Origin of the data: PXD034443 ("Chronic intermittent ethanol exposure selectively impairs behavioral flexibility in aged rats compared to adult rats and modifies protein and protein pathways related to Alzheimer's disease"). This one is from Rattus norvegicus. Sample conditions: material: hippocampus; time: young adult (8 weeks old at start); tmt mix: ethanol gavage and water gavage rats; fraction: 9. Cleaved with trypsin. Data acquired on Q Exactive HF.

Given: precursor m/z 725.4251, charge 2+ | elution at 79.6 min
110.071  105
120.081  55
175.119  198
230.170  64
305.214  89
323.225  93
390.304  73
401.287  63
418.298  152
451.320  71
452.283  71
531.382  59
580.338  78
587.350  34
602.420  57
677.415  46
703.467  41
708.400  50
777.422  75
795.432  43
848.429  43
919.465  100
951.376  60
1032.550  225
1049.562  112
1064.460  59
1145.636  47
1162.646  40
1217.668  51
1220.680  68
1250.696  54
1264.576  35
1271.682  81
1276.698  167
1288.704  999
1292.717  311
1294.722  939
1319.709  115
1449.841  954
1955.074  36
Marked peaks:
ion	m/z
y1+ +R	175.119
y3+ +LL	401.287
y5+ +GE	587.350
y7+ +TC(+57.02)	848.429
y8+ +A	919.465
y9+ +I	1032.550
b1+ +(+304.21)-I	418.298
b2+ +I	531.382
b3+ +A	602.420
b4+ +T	703.467
b7+ +C(+57.02)GE	1049.562
b8+ +L	1162.646
a1+	390.304
prec+	1449.841
tag ion	305.214
Interpretation: (+304.21)-IIATC(+57.02)GELLR
Est. probability: 99%
Runners-up: -
PTMs: a TMTpro tag on the N-terminus and carbamidomethylation on C5
Share of listed intensity explained: 37%
Bond coverage: 8 of 9
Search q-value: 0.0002
Precursor neutral mass: 1448.836 Da
Order taken from the database: G6-E7